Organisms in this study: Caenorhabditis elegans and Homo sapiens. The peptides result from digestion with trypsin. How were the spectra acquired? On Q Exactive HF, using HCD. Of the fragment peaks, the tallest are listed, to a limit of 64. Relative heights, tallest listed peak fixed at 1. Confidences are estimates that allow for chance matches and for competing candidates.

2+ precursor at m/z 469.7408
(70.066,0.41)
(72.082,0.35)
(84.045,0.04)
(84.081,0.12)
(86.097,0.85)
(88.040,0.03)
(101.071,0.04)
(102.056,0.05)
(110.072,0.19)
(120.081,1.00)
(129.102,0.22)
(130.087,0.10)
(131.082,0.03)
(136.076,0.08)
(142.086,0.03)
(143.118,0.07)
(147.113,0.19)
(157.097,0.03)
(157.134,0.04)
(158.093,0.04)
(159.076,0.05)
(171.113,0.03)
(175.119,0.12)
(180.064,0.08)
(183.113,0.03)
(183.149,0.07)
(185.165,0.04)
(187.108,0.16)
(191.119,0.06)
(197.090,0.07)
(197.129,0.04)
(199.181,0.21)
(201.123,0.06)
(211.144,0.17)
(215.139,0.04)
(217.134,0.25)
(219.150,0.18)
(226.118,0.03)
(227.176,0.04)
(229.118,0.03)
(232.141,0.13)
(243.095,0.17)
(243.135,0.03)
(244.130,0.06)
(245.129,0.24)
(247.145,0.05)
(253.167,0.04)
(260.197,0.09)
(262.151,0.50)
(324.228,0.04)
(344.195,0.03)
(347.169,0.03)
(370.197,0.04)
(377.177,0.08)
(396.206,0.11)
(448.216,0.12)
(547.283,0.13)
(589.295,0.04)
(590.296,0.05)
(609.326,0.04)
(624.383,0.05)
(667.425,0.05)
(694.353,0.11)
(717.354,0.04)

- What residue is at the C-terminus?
  R, arginine.

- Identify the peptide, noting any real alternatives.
  FPFVAN[Deamidated]SR (confidence 0.99)

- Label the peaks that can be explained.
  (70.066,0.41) [imm. P]
(72.082,0.35) [imm. V]
(84.045,0.04) [unknown]
(84.081,0.12) [unknown]
(86.097,0.85) [unknown]
(88.040,0.03) [unknown]
(101.071,0.04) [unknown]
(102.056,0.05) [unknown]
(110.072,0.19) [unknown]
(120.081,1.00) [imm. F]
(129.102,0.22) [unknown]
(130.087,0.10) [unknown]
(131.082,0.03) [unknown]
(136.076,0.08) [unknown]
(142.086,0.03) [unknown]
(143.118,0.07) [VA-CO internal]
(147.113,0.19) [unknown]
(157.097,0.03) [unknown]
(157.134,0.04) [unknown]
(158.093,0.04) [y1-NH3]
(159.076,0.05) [unknown]
(171.113,0.03) [VA internal]
(175.119,0.12) [y1]
(180.064,0.08) [unknown]
(183.113,0.03) [unknown]
(183.149,0.07) [unknown]
(185.165,0.04) [unknown]
(187.108,0.16) [unknown]
(191.119,0.06) [unknown]
(197.090,0.07) [unknown]
(197.129,0.04) [unknown]
(199.181,0.21) [unknown]
(201.123,0.06) [unknown]
(211.144,0.17) [unknown]
(215.139,0.04) [unknown]
(217.134,0.25) [a2]
(219.150,0.18) [FV-CO internal]
(226.118,0.03) [unknown]
(227.176,0.04) [unknown]
(229.118,0.03) [unknown]
(232.141,0.13) [unknown]
(243.095,0.17) [unknown]
(243.135,0.03) [unknown]
(244.130,0.06) [unknown]
(245.129,0.24) [b2]
(247.145,0.05) [FV internal]
(253.167,0.04) [unknown]
(260.197,0.09) [unknown]
(262.151,0.50) [y2]
(324.228,0.04) [unknown]
(344.195,0.03) [PFV internal]
(347.169,0.03) [unknown]
(370.197,0.04) [unknown]
(377.177,0.08) [y3]
(396.206,0.11) [y7^2]
(448.216,0.12) [y4]
(547.283,0.13) [y5]
(589.295,0.04) [unknown]
(590.296,0.05) [unknown]
(609.326,0.04) [unknown]
(624.383,0.05) [unknown]
(667.425,0.05) [unknown]
(694.353,0.11) [y6]
(717.354,0.04) [unknown]

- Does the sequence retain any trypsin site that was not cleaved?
  No site was missed.

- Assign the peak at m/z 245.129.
  The signal at m/z 245.129 corresponds to b2, namely the first 2 residues (FP), charge 1+.

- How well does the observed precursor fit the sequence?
  The error is +1.4 ppm, given a calculated m/z of 469.7402.

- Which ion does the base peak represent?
  The signal at m/z 120.081 is annotated imm. F: the immonium ion of phenylalanine.